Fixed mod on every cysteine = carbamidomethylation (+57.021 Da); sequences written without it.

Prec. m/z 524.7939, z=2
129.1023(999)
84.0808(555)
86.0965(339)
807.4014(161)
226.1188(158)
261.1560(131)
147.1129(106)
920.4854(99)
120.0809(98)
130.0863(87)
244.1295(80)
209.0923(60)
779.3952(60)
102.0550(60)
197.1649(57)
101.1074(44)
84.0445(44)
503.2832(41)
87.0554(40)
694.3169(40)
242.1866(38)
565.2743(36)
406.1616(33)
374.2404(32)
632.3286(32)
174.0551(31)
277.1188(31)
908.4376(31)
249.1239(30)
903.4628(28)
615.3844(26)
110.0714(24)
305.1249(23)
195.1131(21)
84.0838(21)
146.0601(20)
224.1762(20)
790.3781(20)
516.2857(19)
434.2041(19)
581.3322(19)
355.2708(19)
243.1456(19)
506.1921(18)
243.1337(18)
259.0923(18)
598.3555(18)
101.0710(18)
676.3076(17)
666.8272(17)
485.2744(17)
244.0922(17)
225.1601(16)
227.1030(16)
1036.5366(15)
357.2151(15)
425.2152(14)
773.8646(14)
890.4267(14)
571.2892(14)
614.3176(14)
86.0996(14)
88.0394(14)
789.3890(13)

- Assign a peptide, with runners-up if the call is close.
  KILERM[Oxidation]DK
Conf.: 0.99

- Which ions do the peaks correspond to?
  E-H2O immonium: 84.0445
K-NH3 immonium: 84.0808
L/I immonium: 86.0965
D immonium: 88.0394
a1: 101.1074
E immonium: 102.0550
y1-H2O: 129.1023
y1-NH3: 130.0863
y1: 147.1129
b2-H2O: 224.1762
b2-NH3: 225.1601
b2: 242.1866
y2-H2O: 244.1295
b3: 355.2708
precursor-NH3²⁺: 516.2857
y4: 565.2743
y5-H2O: 676.3076
y5: 694.3169
y6-H2O: 789.3890
y6-NH3: 790.3781
y6: 807.4014
y7-NH3: 903.4628
y7: 920.4854

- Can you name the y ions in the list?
  y1, y4, y5, y6 and y7.

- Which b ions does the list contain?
  b2 and b3.

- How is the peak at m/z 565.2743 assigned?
  m/z 565.2743 is y4: the last 4 residues (RMDK), charge 1+.